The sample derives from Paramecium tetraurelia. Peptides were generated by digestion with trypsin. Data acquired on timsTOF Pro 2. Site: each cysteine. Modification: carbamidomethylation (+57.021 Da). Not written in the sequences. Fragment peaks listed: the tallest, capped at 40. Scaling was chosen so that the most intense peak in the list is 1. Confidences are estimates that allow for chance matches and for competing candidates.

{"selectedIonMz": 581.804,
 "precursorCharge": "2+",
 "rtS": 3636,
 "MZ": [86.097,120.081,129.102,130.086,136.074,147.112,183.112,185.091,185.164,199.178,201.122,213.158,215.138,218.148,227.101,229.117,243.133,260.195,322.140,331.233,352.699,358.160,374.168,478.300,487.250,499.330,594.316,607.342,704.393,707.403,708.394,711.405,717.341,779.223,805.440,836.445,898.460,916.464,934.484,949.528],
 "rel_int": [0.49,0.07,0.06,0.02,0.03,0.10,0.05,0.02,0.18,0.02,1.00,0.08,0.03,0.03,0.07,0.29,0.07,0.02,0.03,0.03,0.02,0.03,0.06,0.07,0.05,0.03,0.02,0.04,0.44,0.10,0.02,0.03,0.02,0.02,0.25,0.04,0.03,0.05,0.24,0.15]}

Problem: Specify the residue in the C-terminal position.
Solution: That is lysine (K).

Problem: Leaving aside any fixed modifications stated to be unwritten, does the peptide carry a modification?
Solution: No, none to report.

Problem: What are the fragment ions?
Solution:
147.112: y1 +K
218.148: y2 +A
331.233: y3 +L
478.300: y4 +F
607.342: y5 +E
704.393: y6 +P
352.699: y6++
805.440: y7 +T
934.484: y8 +E
229.117: b2 +DL
358.160: b3 +E
129.102: y1-H2O
130.086: y1-NH3
916.464: y8-H2O
201.122: a2
215.138: internal LE-CO
227.101: internal PE
243.133: internal LE
374.168: internal PEF
487.250: internal PEFL
86.097: L/I immonium
120.081: F immonium

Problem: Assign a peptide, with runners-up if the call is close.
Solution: DLETPEFLAK [99%]